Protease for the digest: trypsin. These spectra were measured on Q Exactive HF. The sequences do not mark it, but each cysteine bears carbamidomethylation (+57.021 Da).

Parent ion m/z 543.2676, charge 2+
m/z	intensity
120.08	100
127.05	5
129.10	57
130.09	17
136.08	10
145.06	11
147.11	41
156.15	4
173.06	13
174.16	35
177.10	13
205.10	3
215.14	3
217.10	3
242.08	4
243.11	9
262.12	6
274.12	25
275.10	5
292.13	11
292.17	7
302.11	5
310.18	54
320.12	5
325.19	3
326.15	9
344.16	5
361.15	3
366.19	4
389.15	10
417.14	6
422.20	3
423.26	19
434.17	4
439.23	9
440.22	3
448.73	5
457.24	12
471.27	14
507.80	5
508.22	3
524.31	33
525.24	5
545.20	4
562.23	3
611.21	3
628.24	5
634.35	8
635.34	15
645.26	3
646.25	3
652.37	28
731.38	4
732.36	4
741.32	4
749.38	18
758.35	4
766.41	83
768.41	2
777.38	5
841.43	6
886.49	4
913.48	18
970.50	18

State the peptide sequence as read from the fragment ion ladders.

The neutral mass is 1084.521 Da for the 2+ precursor at m/z 543.2676.

The y series goes from the C-terminus, and its starting value is water plus a proton (19.018):
y1 147.11: +128.09 = K
y2 310.18: +163.07 = Y
y3 423.26: +113.08 = L/I
y4 524.31: +101.05 = T
y5 652.37: +128.06 = Q
y6 766.41: +114.04 = N
y7 913.48: +147.07 = F
y8 970.50: +57.02 = G
From the final y ion to the whole peptide (MH+): 115.03 = a mass that would fit D

Start at 1.007 (a proton) and follow the b series from the N-terminus:
b2 173.06: +172.05 = tentatively D + G, order unknown
b3 320.12: +147.06 = F
b4 434.17: +114.05 = N
b5 562.23: +128.06 = Q

Partial sequence: (115.03 Da)GFNQTLYK. Mass does not tell L from I, so L stands for either.

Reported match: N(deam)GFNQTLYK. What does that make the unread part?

115.03: N(deam), 115.027 by calculation
Calculated mass 1084.519 Da; observed 1084.521 Da.

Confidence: confident, 99%
Peaks accounted for: 147.11 = y1, 310.18 = y2, 423.26 = y3, 524.31 = y4, 652.37 = y5, 766.41 = y6, 913.48 = y7, 457.24 = y7^2, 970.50 = y8, 173.06 = b2, 320.12 = b3, 434.17 = b4, 562.23 = b5, 129.10 = y1-H2O, 130.09 = y1-NH3, 292.17 = y2-H2O, 634.35 = y5-H2O, 635.34 = y5-NH3, 749.38 = y6-NH3, 448.73 = y7-NH3^2, 302.11 = b3-H2O, 417.14 = b4-NH3, 545.20 = b5-NH3, 645.26 = b6-H2O, 646.25 = b6-NH3, 758.35 = b7-H2O, 145.06 = a2, 292.13 = a3, 177.10 = internal-GF-CO, 205.10 = internal-GF, 215.14 = internal-TL, 243.11 = internal-NQ, 262.12 = internal-FN, 326.15 = internal-NQT-H2O, 344.16 = internal-NQT, 120.08 = imm(F), 136.08 = imm(Y)